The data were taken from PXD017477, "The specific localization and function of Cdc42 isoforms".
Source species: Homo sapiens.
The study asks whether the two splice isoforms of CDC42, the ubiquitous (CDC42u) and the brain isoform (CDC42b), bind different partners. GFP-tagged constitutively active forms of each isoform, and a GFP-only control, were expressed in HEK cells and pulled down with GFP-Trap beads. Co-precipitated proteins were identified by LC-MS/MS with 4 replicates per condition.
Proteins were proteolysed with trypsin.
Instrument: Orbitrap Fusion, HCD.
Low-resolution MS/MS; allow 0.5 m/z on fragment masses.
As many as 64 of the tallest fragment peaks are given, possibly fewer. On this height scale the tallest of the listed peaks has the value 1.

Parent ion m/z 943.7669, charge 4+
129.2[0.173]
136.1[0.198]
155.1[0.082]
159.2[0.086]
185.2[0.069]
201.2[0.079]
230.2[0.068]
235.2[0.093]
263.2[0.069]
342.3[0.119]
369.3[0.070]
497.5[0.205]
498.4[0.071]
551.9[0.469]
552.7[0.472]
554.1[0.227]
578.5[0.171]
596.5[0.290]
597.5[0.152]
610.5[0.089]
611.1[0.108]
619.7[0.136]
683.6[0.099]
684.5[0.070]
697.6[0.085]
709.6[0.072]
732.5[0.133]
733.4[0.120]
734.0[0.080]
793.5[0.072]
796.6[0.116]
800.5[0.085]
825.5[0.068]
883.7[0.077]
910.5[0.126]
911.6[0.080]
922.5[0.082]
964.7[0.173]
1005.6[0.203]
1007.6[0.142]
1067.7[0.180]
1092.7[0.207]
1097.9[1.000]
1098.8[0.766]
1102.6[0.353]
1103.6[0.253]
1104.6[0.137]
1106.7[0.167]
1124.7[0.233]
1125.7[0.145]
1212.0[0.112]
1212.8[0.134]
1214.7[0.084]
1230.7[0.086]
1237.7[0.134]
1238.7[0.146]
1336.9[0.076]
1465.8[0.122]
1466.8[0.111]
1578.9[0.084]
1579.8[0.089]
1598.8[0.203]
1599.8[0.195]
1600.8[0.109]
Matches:
1) VYSPHVLNLTLIDLPGITKVPVGDQPPDIEYQIK (90%)
Modifications: none
Formula: C175H279N41O51
Theoretical neutral mass: 3771.0499 Da
Error: -3.0 ppm
Bond coverage: 15 of 33
Source protein: Dynamin-2 (DNM2, P50570)
Precursor neutral mass: 3771.038 Da
Order not shown by the fragments: V1-Y2, S3-V6, L9-T10, P15-V20, P21-G23, P27-D28, I29-K34
Assigned peaks:
| m/z | ion |
|---|---|
| 1097.9 | y20²⁺ |
| 551.9 | y9²⁺ |
| 1102.6 | y9 |
| 1103.6 | y9+i |
| 1124.7 | b10 |
| 1598.8 | y14 |
| 1005.6 | y8 |
| 136.1 | Imm-Y |
| 1599.8 | y14+i |
| 129.2 | y1-H2O |
| 1106.7 | b10-H2O |
| 1125.7 | b10+i |
| 619.7 | b11²⁺ |
| 1237.7 | b11 |
| 1212.8 | y10-H2O |
| 732.5 | y20³⁺ |
| 910.5 | b8 |
| 1465.8 | b13 |
| 342.3 | b6²⁺ |
| 796.6 | b7 |
| 1212.0 | y22²⁺ |
| 1466.8 | b13+i |
| 683.6 | b6 |
| 235.2 | a2 |
| 1579.8 | b14+i |
| 1230.7 | y10 |
| 1214.7 | b23²⁺ |
| 1578.9 | b14 |
| 911.6 | b8+i |
| 883.7 | y24³⁺ |
| 793.5 | y6 |
| 263.2 | b2 |